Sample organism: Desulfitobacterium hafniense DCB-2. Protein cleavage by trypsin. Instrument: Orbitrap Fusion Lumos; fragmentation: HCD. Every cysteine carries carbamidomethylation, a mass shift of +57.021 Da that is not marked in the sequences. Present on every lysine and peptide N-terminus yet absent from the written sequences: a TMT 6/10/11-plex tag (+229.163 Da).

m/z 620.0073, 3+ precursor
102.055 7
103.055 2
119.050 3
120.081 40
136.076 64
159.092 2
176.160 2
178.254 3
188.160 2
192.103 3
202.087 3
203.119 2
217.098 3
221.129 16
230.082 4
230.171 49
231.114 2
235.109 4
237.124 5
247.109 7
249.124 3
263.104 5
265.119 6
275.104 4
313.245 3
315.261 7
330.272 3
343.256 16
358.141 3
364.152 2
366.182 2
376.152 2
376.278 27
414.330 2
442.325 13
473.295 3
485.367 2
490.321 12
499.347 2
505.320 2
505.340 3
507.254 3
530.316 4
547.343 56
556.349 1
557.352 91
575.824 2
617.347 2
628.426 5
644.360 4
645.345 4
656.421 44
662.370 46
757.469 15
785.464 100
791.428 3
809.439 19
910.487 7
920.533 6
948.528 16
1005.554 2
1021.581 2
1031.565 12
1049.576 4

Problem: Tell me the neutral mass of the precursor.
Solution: With 1.00728 as the proton mass, (m/z − 1.00728) × 3 = 1857.000 Da.

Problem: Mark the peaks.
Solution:
* 102.06 = imm. E
* 120.08 = imm. F
* 136.08 = imm. Y
* 221.13 = internal-TF-CO
* 230.17 = cleaved tag
* 231.11 = internal-TF-H2O
* 235.11 = internal-FD-CO
* 237.12 = internal-YT-CO
* 247.11 = internal-YT-H2O
* 249.12 = internal-TF
* 263.10 = internal-FD
* 265.12 = internal-YT
* 315.26 = a1+
* 343.26 = b1+
* 364.15 = internal-TFD
* 376.28 = y1+
* 414.33 = a2+
* 442.33 = b2+
* 473.30 = y2-NH3+
* 490.32 = y2+
* 530.32 = y3-NH3+
* 547.34 = y3+
* 557.35 = b3+
* 628.43 = a4+
* 644.36 = y4-H2O+
* 645.35 = y4-NH3+
* 656.42 = b4+
* 662.37 = y4+
* 757.47 = a5+
* 785.46 = b5+
* 791.43 = y5-H2O+
* 809.44 = y5+
* 910.49 = y6+
* 920.53 = a6+
* 948.53 = b6+
* 1021.58 = a7+
* 1031.57 = b7-H2O+
* 1049.58 = b7+

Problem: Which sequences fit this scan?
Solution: LVDVEYTFDGNK (0.99)

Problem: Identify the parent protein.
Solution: PSP1 domain protein (Dhaf_0062, B8FY26), residues 102 to 113.

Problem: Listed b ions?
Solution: b1, b2, b3, b4, b5, b6 and b7.

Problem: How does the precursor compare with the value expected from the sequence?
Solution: Error in ppm: +4.0 (calculated m/z 620.0048).